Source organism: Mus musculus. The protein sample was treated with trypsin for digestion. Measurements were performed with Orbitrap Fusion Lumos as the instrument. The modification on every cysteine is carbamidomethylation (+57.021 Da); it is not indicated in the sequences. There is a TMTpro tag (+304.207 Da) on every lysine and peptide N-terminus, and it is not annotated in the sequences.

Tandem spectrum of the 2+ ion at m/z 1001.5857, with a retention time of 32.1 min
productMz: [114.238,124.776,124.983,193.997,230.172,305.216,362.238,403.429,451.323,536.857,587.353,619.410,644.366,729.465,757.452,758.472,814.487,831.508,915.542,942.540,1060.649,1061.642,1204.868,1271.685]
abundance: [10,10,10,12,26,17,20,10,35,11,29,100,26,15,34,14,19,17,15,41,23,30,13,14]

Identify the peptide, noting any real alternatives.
{"GPQGLGQPSGSLPAK": "99%"}

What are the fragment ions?
305.216 tag ion
362.238 b1
451.323 y1
587.353 b3
619.410 y3
644.366 b4
729.465 a5
757.452 b5
814.487 b6
942.540 b7
1060.649 y8

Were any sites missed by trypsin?
Missed cleavages: none.

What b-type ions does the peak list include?
b1, b3, b4, b5, b6 and b7.

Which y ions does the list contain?
y1, y3 and y8.

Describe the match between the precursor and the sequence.
From the calculated m/z, 1001.5825, an error of +3.2 ppm follows.